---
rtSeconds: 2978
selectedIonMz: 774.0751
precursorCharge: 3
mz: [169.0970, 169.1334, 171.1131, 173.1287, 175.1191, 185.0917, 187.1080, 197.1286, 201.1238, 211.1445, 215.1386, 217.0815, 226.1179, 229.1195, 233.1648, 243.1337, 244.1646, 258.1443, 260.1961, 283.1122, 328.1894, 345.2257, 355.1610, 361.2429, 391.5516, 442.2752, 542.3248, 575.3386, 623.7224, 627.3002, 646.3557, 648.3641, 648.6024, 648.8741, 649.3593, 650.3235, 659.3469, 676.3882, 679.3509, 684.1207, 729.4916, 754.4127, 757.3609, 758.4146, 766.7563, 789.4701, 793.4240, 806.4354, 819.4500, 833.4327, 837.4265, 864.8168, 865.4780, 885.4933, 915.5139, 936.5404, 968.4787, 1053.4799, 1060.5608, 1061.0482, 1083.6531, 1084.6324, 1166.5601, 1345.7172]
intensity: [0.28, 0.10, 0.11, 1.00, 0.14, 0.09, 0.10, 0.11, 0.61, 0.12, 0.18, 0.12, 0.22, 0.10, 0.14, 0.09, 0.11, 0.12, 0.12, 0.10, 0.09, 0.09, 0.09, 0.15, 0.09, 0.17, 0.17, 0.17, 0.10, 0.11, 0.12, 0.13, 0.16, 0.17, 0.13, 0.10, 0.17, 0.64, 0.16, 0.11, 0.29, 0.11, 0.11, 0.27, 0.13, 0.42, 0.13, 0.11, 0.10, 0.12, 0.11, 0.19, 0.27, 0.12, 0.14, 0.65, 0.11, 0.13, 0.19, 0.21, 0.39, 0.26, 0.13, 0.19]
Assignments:
260.1961	y2
361.2429	y3
575.3386	y5
676.3882	y6
789.4701	y7
936.5404	y8
806.4354	y14²⁺
1060.5608	y18²⁺
201.1238	b2
968.4787	b8
1166.5601	b10-H2O
627.3002	b11-H2O²⁺
757.3609	b13-H2O²⁺
173.1287	a2
Top hit: SILEEHKMESSIFITVDTLK
Probability: 0.90
Mods: none | Formula: C103H170N24O34S | Precursor error: +0.1 ppm | Matched intensity: 38% | Backbone bonds with an ion: 9 of 19 | Protein match: EDD domain protein, DegV family (ANACAC_03772, B0MJG0) | Position in protein: 149-168 | Protein's organism: Anaerostipes caccae | Order taken from the database: S1-I2, L3-H6, K7-M8, E9-I12, V16-D17, L19-K20

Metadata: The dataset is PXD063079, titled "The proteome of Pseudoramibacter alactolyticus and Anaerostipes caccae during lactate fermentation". Species listed for the study: Anaerostipes caccae and Pseudoramibacter alactolyticus. Sample conditions: material: cells; time: mid-exponential phase. Proteins were proteolysed with trypsin. MS/MS on Q Exactive, fragmentation by HCD.